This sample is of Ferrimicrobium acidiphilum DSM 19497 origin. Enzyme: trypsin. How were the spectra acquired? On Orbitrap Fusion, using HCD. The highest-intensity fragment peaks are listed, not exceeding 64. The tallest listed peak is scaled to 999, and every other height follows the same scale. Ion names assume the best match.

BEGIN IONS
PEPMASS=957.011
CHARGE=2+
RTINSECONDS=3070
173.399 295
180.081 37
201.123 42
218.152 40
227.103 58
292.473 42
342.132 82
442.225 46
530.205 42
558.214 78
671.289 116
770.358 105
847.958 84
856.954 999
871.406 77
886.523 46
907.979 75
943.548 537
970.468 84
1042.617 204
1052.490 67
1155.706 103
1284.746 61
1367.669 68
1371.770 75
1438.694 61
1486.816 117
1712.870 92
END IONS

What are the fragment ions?
y2: 218.152
y8: 886.523
y9: 943.548
y10: 1042.617
y11: 1155.706
y12: 1284.746
y13: 1371.770
y14: 1486.816
y16: 1712.870
y16^2: 856.954
b2: 201.123
b8: 871.406
b9: 970.468
y16-H2O^2: 847.958
internal-PE: 227.103
internal-PED: 342.132
internal-PEDSEL: 671.289

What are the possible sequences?
VTPEDSELVGAIEELLAK (confidence 99%)